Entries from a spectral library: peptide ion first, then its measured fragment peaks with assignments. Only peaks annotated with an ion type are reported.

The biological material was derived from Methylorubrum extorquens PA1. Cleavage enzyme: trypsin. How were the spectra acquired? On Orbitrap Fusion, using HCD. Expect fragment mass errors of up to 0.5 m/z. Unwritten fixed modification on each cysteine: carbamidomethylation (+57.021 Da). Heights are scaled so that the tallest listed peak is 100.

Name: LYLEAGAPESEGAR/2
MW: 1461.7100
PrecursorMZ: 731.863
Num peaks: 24
136.07 15 Imm-Y
249.05 50 a2
277.08 70 b2
285.11 3 y3-H2O
303.11 9 y3
390.16 15 b3
391.14 3 b3 isotope
414.35 3 y4-H2O
432.21 7 y4
519.34 20 b4 or y5
590.24 3 b5
648.46 3 y6
700.51 5 b7-H2O
745.37 100 y7
746.29 13 y7 isotope
816.49 19 y8
873.45 75 y9
874.45 16 y9 isotope
944.47 43 y10
945.49 18 y10 isotope
1073.61 34 y11
1074.65 8 y11 isotope
1186.67 14 y12
1187.64 5 y12 isotope
Certainty: 99%

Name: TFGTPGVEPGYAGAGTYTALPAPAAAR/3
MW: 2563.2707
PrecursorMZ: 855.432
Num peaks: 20
136.26 11 Imm-Y
249.11 8 b2
306.07 5 b3
327.58 10 y7^2
389.27 4 b4-H2O
407.15 6 b4
485.28 7 y5
556.38 5 y6
653.43 100 y7
654.46 33 y7 isotope
660.25 3 b7
766.66 9 y8
767.55 3 y8 isotope
771.40 11 b8-H2O
772.40 4 b8-H2O isotope
789.51 6 b8
811.77 3 y17^2
837.60 14 y9
921.54 5 y10-NH3
938.61 5 y10
Certainty: 99%

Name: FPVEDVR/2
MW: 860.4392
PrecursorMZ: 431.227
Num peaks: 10
175.13 29 y1
217.14 13 a2
245.16 11 b2
274.12 100 y2
357.77 61 y6^2
389.17 6 y3
518.29 28 y4
617.46 37 y5
618.48 9 y5 isotope
714.43 12 y6
Certainty: 99%